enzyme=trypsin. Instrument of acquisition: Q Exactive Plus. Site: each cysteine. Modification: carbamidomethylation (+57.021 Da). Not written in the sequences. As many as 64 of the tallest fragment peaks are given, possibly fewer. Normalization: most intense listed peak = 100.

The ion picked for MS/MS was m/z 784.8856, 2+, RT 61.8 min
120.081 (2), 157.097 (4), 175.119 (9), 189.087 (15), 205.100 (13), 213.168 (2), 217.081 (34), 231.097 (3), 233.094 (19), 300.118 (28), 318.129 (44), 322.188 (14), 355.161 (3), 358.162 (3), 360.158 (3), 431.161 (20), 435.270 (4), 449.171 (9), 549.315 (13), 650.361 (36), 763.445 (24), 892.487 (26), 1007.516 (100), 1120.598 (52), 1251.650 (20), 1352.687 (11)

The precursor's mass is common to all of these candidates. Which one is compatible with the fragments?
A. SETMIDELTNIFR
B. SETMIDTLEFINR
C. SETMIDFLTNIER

A fits best. Matched ions (b and y): 14 for A, 10 for B and 9 for C.

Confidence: very high
Annotation: 1007.516: y8; 1120.598: y9; 318.129: b3; 650.361: y5; 217.081: b2; 300.118: b3-H2O; 892.487: y7; 763.445: y6; 1251.650: y10; 431.161: b4-H2O; 233.094: int. TM; 189.087: a2; 322.188: y2; 205.100: int. TM-CO; 549.315: y4; 1352.687: y11; 175.119: y1; 449.171: b4; 435.270: y3; 358.162: int. IDE; 231.097: int. ET; 360.158: int. MID; 120.081: imm F